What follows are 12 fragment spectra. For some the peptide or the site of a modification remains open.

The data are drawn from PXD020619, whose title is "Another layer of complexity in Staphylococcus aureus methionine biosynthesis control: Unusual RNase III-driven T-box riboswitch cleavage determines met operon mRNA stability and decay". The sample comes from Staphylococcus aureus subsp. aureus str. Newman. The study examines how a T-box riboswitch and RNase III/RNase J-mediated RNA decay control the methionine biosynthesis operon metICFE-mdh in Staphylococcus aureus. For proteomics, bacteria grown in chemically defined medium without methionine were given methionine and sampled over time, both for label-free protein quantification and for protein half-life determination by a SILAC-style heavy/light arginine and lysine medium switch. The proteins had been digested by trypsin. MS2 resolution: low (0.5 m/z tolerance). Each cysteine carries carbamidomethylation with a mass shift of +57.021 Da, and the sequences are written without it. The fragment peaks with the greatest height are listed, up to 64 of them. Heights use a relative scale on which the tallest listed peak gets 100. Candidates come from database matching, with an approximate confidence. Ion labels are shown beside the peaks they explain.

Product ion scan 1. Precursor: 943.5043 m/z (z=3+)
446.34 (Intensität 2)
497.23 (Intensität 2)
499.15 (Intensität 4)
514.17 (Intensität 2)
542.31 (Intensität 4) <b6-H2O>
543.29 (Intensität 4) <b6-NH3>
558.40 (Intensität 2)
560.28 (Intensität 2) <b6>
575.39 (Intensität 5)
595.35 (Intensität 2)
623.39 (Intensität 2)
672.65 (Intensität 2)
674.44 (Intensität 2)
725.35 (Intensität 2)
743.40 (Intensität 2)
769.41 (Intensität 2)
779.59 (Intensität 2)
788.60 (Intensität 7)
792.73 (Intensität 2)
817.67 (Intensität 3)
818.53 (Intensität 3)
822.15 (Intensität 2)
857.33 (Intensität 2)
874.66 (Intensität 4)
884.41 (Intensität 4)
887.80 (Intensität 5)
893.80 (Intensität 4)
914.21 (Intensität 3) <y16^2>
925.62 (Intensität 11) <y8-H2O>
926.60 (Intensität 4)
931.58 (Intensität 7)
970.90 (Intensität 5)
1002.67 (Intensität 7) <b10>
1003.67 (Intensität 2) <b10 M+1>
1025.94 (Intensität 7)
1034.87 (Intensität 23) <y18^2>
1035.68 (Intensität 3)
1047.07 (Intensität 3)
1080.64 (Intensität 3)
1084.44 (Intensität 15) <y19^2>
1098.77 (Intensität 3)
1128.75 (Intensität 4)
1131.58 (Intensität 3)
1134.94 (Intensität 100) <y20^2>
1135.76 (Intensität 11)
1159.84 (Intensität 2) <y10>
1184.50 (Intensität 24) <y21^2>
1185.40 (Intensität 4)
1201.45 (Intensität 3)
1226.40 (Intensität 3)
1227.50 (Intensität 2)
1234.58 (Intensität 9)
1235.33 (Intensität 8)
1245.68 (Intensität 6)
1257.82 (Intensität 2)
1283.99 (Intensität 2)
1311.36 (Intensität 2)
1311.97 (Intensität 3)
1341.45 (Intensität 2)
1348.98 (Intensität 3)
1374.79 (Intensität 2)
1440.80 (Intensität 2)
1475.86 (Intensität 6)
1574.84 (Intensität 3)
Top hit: MGGNTVTVQNLEVVQVDTEN(deam)KVILVK (possible, 40%); or MGGNTVTVQNLEVVQ(deam)VDTENKVILVK (unlikely, 30%); or MGGNTVTVQN(deam)LEVVQVDTENKVILVK (unlikely, 15%); or MGGNTVTVQ(deam)NLEVVQVDTENKVILVK (unlikely, 5%)
The peaks do not settle the modification site.
Protein: Large ribosomal subunit protein uL3 (rplC, A6QJ92) | Position in protein: 173-198

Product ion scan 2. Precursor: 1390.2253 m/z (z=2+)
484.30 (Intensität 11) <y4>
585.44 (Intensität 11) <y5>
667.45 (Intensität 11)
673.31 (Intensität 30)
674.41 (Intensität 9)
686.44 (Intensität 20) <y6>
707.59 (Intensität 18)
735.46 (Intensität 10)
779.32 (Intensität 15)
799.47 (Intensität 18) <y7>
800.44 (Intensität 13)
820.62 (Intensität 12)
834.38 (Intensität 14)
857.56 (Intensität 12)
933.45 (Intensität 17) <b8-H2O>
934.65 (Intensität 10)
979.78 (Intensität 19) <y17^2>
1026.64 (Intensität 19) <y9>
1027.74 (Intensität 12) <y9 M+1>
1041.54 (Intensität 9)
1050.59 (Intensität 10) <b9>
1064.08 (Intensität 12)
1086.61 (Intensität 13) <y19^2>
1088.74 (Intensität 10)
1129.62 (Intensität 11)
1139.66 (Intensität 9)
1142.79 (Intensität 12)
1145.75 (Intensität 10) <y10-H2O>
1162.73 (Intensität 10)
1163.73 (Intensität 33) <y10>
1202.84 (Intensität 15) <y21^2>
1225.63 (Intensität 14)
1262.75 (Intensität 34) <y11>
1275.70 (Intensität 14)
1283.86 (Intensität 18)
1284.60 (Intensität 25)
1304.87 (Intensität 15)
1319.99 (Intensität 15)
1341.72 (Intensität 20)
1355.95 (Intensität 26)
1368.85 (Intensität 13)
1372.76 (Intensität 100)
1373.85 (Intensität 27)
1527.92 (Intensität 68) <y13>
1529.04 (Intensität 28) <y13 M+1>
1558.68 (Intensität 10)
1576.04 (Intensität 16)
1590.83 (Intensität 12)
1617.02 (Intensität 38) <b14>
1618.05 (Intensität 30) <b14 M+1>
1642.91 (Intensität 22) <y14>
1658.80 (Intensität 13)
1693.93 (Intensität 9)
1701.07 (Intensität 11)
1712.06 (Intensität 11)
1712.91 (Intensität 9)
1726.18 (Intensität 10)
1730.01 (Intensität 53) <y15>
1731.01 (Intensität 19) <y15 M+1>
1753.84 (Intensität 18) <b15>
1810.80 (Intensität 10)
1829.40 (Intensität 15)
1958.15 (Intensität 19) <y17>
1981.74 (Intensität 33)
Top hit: VLYMTVDEVSDEK(+8)VHNIITTLSEK(+8) (confident, 99%)
Bond coverage: 13 of 23 | Protein: Phosphoribosylformylglycinamidine synthase subunit PurS (purS, A0A8G2HZG4) | Position in protein: 42-65

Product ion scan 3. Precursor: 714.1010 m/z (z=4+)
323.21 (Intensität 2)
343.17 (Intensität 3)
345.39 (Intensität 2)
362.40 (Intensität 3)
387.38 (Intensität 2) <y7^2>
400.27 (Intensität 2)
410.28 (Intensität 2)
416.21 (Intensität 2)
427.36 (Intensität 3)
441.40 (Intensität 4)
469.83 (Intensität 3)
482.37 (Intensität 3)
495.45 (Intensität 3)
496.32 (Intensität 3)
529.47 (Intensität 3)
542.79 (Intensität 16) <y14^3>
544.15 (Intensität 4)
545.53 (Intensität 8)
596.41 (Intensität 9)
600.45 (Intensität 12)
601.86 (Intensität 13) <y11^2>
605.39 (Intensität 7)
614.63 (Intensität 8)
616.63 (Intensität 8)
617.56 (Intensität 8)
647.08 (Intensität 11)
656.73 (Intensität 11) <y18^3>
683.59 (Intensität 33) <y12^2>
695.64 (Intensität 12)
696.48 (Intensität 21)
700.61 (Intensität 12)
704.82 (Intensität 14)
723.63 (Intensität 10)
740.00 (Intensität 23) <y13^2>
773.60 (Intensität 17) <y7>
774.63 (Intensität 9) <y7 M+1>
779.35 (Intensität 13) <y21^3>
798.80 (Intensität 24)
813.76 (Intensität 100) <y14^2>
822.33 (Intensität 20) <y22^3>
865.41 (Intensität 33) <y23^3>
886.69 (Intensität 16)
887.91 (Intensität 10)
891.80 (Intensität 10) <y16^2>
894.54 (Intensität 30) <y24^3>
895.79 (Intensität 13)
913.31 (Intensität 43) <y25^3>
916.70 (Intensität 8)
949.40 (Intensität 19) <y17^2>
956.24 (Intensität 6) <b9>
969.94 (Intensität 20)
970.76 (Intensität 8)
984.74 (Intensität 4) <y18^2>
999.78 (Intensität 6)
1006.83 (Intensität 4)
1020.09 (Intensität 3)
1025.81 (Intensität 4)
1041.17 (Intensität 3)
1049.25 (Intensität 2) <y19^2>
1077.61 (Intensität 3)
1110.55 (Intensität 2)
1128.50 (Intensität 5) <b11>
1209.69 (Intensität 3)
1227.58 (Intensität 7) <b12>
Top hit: DGSEETHEADGVFIYIGMKPLTAPFK selected as M+1 (confident, 99%)
Bond coverage: 15 of 25 | Protein: Thioredoxin reductase (trxB, P66010) | Position in protein: 223-248

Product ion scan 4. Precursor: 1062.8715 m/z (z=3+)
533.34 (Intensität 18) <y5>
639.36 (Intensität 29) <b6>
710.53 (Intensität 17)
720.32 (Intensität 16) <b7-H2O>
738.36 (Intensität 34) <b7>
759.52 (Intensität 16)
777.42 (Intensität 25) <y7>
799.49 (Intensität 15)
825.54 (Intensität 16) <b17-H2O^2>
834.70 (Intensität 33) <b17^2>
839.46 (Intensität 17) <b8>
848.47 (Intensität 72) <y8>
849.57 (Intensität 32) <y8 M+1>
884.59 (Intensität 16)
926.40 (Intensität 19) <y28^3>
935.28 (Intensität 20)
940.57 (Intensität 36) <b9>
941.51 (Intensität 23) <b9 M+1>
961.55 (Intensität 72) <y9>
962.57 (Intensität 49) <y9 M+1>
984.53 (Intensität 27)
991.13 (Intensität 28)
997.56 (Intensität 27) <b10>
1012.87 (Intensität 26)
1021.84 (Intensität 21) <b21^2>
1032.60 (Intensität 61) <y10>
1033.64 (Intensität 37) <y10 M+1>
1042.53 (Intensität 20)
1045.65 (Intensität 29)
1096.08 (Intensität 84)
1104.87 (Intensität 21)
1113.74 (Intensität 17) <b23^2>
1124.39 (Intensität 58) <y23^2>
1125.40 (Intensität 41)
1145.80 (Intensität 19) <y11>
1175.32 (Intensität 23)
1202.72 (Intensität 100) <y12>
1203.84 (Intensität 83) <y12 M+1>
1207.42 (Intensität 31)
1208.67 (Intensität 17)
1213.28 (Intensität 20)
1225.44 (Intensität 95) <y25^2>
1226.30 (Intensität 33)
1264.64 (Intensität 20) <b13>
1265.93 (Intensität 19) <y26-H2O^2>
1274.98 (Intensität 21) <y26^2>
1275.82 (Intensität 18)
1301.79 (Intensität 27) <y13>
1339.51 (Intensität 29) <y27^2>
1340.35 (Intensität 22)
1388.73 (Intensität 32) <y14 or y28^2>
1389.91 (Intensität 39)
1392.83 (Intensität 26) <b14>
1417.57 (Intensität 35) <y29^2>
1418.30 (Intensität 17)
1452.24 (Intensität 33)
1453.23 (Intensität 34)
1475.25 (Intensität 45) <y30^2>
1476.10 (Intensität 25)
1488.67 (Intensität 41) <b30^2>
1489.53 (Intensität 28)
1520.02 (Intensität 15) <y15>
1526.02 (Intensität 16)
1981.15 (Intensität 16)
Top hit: HTDGVEVTTGPLGQGFAMSVGLALAEDHLAGK(+8) (confident, 99%)
Bond coverage: 21 of 31 | Protein: Transketolase (tkt, P66962) | Position in protein: 106-137

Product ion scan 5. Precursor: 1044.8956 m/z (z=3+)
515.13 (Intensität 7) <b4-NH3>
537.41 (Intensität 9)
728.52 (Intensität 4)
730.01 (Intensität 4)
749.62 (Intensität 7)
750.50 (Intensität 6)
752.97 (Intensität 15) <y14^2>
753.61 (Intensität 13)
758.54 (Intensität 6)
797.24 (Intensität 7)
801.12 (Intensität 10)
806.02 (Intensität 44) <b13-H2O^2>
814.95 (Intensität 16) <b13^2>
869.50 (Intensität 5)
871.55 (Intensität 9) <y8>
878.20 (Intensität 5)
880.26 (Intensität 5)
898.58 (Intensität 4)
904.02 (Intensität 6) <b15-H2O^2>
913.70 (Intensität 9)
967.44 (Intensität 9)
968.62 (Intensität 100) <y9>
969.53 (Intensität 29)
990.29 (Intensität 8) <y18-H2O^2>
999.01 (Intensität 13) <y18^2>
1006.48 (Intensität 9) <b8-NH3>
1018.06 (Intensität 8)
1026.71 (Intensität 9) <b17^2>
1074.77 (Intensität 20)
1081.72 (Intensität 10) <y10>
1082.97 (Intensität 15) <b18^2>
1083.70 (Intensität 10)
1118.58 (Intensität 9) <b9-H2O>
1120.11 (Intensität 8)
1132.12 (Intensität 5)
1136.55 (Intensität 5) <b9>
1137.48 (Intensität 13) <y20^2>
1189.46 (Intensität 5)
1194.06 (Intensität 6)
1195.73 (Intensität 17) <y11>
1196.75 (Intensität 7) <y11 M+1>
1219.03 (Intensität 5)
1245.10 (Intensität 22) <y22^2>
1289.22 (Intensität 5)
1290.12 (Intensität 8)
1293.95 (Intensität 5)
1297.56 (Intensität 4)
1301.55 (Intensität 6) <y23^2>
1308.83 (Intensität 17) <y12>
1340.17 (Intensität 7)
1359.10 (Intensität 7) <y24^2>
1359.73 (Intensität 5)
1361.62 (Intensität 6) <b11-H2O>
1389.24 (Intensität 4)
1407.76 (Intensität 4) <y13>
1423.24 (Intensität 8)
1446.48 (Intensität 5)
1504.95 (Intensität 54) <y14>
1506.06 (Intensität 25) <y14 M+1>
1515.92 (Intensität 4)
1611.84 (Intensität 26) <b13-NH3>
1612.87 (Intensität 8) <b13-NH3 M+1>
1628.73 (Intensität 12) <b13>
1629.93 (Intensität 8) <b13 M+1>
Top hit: QCQDISQYIENK(+8)IPVINIPVGYVANLK(+8) (confident, 99%)
Bond coverage: 12 of 26 | Protein: Uncharacterized protein (NWMN_0526, A0A0H3K768) | Position in protein: 281-307

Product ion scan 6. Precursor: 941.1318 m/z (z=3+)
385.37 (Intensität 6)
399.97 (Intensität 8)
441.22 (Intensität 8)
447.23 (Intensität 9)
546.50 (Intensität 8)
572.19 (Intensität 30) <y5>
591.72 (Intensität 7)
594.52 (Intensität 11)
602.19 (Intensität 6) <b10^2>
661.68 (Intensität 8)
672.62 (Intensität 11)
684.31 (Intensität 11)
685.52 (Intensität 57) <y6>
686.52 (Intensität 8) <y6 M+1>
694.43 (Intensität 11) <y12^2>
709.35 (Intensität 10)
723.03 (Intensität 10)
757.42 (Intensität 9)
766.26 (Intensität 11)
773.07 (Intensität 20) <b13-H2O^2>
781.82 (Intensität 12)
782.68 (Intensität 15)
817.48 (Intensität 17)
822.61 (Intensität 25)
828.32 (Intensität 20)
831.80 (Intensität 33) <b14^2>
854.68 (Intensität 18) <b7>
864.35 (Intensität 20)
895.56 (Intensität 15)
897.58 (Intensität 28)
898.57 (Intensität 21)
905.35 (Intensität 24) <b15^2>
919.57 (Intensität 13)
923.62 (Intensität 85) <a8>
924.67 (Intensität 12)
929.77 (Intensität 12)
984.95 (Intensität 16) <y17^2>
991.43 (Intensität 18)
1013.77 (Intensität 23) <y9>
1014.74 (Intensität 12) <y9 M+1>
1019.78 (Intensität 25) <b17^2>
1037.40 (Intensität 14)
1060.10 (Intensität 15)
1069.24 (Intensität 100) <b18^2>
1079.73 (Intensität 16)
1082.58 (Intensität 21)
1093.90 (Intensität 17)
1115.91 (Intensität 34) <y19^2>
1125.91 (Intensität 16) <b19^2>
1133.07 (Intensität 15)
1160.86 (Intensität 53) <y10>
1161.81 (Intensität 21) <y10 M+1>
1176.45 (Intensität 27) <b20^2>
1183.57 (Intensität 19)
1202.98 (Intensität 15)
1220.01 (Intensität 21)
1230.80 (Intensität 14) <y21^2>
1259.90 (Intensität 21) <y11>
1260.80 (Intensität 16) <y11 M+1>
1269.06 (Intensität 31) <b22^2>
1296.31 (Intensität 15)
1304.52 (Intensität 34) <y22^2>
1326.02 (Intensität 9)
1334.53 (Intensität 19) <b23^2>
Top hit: TIFTEFDPDK(+8)MTQVFDNVITNAMK(+8) (confident, 99%)
Bond coverage: 15 of 23 | Protein: Sensor protein kinase WalK (walK, A6QD58) | Position in protein: 481-504

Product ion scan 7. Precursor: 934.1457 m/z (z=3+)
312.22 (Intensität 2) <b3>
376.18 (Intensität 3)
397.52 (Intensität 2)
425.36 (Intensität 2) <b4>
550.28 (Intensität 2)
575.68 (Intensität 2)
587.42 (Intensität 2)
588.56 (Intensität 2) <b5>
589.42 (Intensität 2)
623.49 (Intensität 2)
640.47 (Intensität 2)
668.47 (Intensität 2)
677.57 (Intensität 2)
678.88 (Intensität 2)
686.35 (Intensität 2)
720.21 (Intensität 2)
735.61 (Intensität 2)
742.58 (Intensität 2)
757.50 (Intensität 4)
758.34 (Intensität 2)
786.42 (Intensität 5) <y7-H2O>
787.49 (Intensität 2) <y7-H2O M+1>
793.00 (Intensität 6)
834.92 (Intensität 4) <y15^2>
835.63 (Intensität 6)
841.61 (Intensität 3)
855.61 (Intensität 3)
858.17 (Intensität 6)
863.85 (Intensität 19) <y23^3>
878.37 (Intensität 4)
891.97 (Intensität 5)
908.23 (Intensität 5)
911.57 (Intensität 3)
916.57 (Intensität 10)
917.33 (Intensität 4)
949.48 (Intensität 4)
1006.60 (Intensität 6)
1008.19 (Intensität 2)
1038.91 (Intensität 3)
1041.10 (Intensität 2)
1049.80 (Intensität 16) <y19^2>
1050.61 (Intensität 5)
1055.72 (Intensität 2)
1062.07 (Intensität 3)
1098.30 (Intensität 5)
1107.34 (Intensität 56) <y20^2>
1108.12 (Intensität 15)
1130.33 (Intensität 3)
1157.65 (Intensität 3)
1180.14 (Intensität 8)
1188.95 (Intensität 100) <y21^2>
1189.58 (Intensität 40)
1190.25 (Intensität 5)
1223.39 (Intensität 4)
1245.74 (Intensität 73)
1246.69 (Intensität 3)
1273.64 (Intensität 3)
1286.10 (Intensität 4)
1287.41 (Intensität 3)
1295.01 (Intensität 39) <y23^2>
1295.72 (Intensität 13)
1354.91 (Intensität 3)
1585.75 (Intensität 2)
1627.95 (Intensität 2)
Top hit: LVVLYDSNDISLDGELNK(+8)AFSENTK(+8) (probable, 90%)
Bond coverage: 6 of 24 | Protein: Transketolase (tkt, P66962) | Position in protein: 179-203

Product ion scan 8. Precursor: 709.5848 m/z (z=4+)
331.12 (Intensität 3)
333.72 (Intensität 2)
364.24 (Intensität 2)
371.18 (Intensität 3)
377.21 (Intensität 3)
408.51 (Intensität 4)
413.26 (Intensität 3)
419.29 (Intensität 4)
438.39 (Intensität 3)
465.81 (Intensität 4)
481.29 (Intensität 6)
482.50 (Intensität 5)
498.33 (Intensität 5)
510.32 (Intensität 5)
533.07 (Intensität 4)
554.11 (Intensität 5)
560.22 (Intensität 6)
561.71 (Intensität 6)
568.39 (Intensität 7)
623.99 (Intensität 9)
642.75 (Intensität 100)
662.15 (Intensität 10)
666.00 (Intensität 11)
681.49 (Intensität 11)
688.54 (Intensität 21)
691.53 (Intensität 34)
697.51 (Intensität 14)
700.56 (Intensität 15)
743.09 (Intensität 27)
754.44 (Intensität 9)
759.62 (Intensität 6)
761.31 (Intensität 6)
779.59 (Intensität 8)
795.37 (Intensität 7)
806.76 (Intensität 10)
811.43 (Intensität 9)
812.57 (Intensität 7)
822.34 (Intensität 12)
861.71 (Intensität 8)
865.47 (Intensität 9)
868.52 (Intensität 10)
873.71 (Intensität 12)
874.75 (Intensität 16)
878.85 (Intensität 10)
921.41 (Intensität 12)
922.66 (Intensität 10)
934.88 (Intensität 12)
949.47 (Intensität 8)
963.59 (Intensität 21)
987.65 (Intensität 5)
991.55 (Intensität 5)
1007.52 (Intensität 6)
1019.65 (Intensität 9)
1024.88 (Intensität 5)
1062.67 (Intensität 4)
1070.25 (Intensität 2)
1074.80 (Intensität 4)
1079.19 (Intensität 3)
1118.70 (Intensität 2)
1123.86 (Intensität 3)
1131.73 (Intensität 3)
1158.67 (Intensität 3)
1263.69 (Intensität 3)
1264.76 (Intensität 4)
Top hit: unknown

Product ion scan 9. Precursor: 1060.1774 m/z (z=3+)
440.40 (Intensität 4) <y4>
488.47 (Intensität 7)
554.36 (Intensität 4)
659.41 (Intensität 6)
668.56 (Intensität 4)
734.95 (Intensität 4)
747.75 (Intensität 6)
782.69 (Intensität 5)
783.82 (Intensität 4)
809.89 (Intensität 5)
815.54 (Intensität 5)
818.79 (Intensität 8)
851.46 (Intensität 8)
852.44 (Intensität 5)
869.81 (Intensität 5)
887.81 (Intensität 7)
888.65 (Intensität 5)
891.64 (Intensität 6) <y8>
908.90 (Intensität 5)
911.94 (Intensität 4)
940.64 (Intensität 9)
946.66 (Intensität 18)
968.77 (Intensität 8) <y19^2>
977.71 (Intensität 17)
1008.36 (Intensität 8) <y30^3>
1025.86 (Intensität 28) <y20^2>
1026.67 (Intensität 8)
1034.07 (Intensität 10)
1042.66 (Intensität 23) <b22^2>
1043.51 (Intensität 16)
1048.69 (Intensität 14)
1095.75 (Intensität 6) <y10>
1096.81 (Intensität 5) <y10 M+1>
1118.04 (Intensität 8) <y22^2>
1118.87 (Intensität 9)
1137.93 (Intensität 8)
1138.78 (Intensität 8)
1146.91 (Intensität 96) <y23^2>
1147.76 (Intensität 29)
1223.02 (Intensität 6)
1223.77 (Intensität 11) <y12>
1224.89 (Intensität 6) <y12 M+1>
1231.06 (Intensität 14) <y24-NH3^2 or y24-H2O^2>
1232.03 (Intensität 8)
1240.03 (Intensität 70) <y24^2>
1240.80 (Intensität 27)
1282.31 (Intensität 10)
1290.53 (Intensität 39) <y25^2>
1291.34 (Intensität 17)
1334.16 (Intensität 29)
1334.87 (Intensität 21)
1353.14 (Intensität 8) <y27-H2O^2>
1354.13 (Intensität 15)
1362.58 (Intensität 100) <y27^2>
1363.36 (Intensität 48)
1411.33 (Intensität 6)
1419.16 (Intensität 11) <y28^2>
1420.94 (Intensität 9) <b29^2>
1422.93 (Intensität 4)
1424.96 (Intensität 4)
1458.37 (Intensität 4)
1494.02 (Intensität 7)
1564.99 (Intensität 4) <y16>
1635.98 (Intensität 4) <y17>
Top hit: VGGEIGSTWGNANNWAAAAQGAGFTVNHTPSK(+8) (confident, 99%)
Bond coverage: 16 of 31 | Protein: Secretory antigen SsaA (NWMN_2203, A0A0H3KA20) | Position in protein: 77-108

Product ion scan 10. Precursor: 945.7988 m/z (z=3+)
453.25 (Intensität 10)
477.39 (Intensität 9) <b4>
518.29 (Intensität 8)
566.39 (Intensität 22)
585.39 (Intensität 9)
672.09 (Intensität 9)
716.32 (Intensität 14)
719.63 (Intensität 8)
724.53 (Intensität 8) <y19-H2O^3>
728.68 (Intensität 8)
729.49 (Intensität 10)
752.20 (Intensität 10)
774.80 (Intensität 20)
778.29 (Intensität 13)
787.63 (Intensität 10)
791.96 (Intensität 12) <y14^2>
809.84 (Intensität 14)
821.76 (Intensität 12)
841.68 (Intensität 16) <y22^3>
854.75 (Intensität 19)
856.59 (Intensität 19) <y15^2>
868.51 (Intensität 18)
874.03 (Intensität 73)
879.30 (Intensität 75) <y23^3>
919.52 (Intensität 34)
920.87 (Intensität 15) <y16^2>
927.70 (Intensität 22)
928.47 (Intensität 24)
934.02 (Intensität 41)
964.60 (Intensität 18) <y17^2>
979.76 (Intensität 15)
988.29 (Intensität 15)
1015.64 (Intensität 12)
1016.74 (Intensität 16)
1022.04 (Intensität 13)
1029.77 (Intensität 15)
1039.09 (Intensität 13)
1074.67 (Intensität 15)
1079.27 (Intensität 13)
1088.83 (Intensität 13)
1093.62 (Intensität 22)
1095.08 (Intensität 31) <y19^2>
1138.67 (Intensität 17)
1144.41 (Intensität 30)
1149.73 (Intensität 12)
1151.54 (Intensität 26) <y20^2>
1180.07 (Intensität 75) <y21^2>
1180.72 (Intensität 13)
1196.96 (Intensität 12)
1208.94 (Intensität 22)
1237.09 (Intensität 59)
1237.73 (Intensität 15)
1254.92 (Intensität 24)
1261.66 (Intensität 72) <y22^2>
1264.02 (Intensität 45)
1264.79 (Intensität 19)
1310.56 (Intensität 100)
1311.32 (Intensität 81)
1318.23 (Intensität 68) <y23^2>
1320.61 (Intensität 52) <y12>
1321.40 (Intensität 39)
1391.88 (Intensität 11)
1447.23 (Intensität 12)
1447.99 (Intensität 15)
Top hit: TVLYGLNFSEEDFNK(+8)PINDFSGGQK(+8) (probable, 90%)
Bond coverage: 10 of 24 | Protein: ABC transporter, ATP-binding protein (NWMN_1954, A0A0H3K9N2) | Position in protein: 148-172

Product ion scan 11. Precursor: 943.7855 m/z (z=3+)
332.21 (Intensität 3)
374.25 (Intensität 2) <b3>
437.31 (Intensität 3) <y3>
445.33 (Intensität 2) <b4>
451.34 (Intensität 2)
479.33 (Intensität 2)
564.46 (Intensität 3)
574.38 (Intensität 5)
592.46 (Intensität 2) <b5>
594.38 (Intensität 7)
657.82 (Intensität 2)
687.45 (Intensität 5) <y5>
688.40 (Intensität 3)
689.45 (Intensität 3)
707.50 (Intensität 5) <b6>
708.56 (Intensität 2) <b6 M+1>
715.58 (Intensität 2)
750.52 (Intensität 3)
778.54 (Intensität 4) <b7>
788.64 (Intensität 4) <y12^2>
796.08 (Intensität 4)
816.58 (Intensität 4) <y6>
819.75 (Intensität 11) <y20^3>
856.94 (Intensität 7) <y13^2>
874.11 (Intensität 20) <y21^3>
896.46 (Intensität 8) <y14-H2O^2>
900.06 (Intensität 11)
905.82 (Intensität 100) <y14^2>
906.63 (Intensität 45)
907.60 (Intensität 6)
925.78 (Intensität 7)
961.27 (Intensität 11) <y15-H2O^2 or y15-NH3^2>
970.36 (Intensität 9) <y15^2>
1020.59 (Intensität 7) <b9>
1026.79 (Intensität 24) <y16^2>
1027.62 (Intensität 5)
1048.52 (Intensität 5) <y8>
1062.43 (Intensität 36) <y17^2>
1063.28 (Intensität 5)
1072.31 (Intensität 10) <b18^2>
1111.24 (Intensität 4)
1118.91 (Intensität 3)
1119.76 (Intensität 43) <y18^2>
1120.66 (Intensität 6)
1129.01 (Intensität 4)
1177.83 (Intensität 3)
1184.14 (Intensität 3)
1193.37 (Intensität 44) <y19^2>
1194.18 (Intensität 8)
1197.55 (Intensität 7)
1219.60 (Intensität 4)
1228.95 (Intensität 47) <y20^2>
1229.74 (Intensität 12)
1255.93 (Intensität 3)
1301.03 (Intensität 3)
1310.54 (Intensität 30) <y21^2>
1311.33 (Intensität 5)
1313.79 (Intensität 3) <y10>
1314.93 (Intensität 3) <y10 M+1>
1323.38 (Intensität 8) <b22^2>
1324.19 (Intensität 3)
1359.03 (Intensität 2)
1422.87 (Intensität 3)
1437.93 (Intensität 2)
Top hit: LPYAFDALEPHFDK(+8)ETMEIHHDR(+10) (confident, 99%)
Bond coverage: 16 of 22 | Protein: Superoxide dismutase [Mn/Fe] 1 (sodA, P0A0J1) | Position in protein: 8-30

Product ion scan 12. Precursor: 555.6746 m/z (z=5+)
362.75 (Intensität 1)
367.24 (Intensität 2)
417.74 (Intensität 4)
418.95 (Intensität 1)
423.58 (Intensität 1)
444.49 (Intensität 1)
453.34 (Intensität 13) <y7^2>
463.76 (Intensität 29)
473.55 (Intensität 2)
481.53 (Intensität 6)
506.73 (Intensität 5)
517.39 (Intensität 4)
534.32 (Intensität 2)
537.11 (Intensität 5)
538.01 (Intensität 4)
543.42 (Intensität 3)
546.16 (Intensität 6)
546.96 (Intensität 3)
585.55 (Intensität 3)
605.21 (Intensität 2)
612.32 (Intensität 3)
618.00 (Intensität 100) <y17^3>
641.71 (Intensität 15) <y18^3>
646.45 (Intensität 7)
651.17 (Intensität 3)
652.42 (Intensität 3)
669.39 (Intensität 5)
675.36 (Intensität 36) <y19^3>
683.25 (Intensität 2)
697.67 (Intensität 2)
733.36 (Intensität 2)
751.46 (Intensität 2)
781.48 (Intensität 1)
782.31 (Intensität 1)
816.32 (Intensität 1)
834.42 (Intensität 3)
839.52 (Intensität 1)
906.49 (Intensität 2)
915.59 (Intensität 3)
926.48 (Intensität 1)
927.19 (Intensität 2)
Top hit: SSFENSVTAPAGNQGHGLDK(+8)SEFDK(+8)K(+8) (probable, 90%)
Bond coverage: 4 of 25 | Protein: Aconitate hydratase A (acnA, P63433) | Position in protein: 392-417